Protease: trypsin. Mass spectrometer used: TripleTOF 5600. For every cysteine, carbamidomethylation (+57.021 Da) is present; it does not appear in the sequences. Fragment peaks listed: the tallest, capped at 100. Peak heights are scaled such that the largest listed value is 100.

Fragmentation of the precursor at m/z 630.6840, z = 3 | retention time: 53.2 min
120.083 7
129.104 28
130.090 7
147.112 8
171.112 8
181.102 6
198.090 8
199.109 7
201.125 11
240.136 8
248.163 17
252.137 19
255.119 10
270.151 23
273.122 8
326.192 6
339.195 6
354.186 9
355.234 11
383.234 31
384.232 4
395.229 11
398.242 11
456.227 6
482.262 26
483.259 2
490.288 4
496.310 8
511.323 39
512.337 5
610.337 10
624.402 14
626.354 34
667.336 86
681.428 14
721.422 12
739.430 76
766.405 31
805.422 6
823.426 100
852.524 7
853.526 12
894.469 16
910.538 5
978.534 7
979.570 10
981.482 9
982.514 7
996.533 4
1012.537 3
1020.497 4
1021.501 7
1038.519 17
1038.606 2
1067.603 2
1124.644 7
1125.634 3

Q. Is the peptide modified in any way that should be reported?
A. No, there is none to report.

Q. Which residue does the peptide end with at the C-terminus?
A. Lysine, symbol K.

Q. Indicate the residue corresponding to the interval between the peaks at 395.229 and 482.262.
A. Observed difference: 87.033. Matching residue: serine (S). Residue mass: 87.032.

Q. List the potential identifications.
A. DIKPTALIGSAGVGQSFTK (99%)

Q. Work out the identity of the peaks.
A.
m/z 120.083: F immonium
m/z 147.112: y1
m/z 171.112: int IG
m/z 199.109: int PT
m/z 201.125: a2
m/z 248.163: y2
m/z 355.234: int ALIG
m/z 395.229: y3
m/z 398.242: int KPTA
m/z 482.262: y4
m/z 496.310: int PTALI
m/z 626.354: b6
m/z 667.336: y6
m/z 721.422: b7-H2O
m/z 739.430: b7
m/z 766.405: y7
m/z 805.422: y8-H2O
m/z 823.426: y8
m/z 852.524: b8
m/z 894.469: y9
m/z 981.482: y10
m/z 1020.497: y11-H2O
m/z 1021.501: y11-NH3
m/z 1038.519: y11
m/z 1067.603: b11
m/z 1124.644: b12